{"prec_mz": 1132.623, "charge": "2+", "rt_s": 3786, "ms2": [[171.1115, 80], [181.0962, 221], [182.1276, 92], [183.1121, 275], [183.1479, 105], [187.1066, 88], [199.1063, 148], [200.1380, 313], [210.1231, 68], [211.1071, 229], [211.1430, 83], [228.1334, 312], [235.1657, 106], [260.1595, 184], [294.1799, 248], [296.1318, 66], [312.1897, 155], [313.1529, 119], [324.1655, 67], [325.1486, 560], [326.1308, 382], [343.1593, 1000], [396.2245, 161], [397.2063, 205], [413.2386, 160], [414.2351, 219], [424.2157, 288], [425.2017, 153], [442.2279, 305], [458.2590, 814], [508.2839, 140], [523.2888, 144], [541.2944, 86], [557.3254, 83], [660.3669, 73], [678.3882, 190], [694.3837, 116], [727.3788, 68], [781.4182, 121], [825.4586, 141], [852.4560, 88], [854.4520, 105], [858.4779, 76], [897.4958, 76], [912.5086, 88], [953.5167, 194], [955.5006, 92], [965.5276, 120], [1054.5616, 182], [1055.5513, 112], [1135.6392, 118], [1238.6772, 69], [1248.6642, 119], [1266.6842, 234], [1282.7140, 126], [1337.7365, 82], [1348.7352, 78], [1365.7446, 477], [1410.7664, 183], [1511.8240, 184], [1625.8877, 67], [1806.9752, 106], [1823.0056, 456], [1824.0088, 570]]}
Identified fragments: b3 at 343.1593 | y4 at 458.2590 | y18 M+1 at 1824.0088 | b3-H2O at 325.1486 | y18 at 1823.0056 | b3-NH3 at 326.1308 | a2 at 200.1380 | b2 at 228.1334 | b4 at 442.2279 | b4-H2O at 424.2157 | int PTL-H2O at 294.1799 | b2-NH3 at 211.1071 | int PT-H2O at 181.0962 | a4 at 414.2351 | y15 at 1511.8240 | y2 at 260.1595 | y14 at 1410.7664 | int PTLT at 413.2386 | int PTL at 312.1897 | b4-NH3 at 425.2017 | int PT at 199.1063 | y12 at 1282.7140 | y7 at 781.4182 | y9 at 965.5276 | y11 at 1135.6392 | y6 at 694.3837 | b18 at 1806.9752 | b8 at 854.4520 | y8 at 852.4560 | int PTLTGA at 541.2944 | y5 at 557.3254 | int GI at 171.1115 | b2-H2O at 210.1231 | int SHV at 324.1655 | int ASH at 296.1318
Proposed peptide: QVDVPTLTGAFGILASHVPTLQ
Estimated probability: 99%
PTMs: none
Formula: C103H166N26O31
Stretches of unproven order: Q1-V2, P5-L7, G9-A10, G12-I13, P19-T20, L21-Q22

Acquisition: Sample conditions: material: liver. The peptides result from digestion with trypsin. MS/MS fragmentation: HCD.